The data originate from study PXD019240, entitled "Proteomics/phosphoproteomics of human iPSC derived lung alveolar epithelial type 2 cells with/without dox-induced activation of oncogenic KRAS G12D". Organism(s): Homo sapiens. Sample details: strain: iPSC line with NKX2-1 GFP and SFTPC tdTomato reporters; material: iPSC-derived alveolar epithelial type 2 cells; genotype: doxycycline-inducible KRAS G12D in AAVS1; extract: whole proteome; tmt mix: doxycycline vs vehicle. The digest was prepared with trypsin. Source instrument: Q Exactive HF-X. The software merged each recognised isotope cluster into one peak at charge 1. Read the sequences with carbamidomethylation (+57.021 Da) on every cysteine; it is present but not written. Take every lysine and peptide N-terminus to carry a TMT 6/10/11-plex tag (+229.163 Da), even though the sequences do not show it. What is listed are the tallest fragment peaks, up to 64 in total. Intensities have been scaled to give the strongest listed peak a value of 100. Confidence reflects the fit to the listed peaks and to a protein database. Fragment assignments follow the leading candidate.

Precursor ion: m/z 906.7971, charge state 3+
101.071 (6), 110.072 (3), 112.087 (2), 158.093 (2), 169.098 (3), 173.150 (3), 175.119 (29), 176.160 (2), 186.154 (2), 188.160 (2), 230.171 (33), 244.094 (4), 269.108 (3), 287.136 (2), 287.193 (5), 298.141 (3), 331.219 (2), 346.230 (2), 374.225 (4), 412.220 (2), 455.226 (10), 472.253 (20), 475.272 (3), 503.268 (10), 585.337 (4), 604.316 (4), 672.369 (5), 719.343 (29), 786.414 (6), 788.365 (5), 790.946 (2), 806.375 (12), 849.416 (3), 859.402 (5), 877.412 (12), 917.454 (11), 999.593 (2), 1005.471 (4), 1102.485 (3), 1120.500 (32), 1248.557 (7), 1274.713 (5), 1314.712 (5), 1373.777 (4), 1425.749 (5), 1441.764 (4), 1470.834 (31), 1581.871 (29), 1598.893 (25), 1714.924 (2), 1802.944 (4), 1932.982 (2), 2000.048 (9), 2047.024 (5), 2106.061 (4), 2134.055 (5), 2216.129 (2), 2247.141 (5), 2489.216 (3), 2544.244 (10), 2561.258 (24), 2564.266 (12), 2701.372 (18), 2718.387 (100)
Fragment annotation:
m/z 175.12: y1
m/z 472.25: y4
m/z 585.34: y5
m/z 672.37: y6
m/z 786.41: y7
m/z 917.45: y8
m/z 1274.71: y9
m/z 1373.78: y10
m/z 1470.83: y11
m/z 1598.89: y12
m/z 2000.05: y16
m/z 2216.13: y18
m/z 287.19: b1
m/z 374.23: b2
m/z 503.27: b3
m/z 604.32: b4
m/z 719.34: b5
m/z 806.38: b6
m/z 877.41: b7
m/z 1005.47: b8
m/z 1120.50: b9
m/z 1248.56: b10
m/z 1932.98: b14
m/z 2047.02: b15
m/z 2134.06: b16
m/z 2247.14: b17
m/z 158.09: y1-NH3
m/z 287.14: y2-NH3
m/z 455.23: y4-NH3
m/z 1581.87: y12-NH3
m/z 790.95: y12-H2O 2+
m/z 788.37: b6-H2O
m/z 859.40: b7-H2O
m/z 1102.49: b9-H2O
m/z 346.23: a2
m/z 475.27: a3
m/z 849.42: a7
m/z 2106.06: a16
m/z 2718.39: precursor
m/z 169.10: int(PA)
m/z 244.09: int(QD)
m/z 298.14: int(PAE)
m/z 412.22: int(NSLP)
m/z 101.07: Imm-Q
m/z 112.09: Imm-R-NH3
m/z 230.17: whole tag
Proposed peptide: GSETDSAQDQPVKMNSLPAER (confident)
Modifications: only the fixed ones
Chemical formula: C107[13C]8H190N30[15N]2O41S
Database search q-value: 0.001
Protein: Glycylpeptide N-tetradecanoyltransferase 1 (NMT1, P30419)
Organism: Homo sapiens
Order not fixed by the main ion series: P18-E20